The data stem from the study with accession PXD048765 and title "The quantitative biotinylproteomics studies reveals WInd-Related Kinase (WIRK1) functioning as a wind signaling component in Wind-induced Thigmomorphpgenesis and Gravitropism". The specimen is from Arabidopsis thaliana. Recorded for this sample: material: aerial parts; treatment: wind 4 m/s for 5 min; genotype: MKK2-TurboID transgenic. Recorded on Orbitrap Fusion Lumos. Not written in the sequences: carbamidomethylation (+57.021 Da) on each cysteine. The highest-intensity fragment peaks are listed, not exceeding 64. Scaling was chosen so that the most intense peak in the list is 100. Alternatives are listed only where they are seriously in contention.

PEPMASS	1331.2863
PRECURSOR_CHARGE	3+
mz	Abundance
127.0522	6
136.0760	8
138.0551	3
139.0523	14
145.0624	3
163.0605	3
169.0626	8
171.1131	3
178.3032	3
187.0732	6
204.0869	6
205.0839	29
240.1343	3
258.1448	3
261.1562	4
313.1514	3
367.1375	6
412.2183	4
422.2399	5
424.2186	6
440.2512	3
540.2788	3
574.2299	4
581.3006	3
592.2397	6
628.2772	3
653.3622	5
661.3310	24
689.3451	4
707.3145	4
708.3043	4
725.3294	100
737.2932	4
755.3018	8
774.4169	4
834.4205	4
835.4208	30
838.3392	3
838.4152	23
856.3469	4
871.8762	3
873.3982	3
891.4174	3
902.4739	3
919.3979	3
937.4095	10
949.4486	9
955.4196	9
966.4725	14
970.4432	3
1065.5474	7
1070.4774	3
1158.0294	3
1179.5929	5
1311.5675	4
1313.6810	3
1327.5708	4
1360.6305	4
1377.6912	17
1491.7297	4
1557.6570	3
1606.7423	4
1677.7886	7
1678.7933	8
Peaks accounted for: no assignments
Plausible peptides: none found
Precursor neutral mass: 3990.837 Da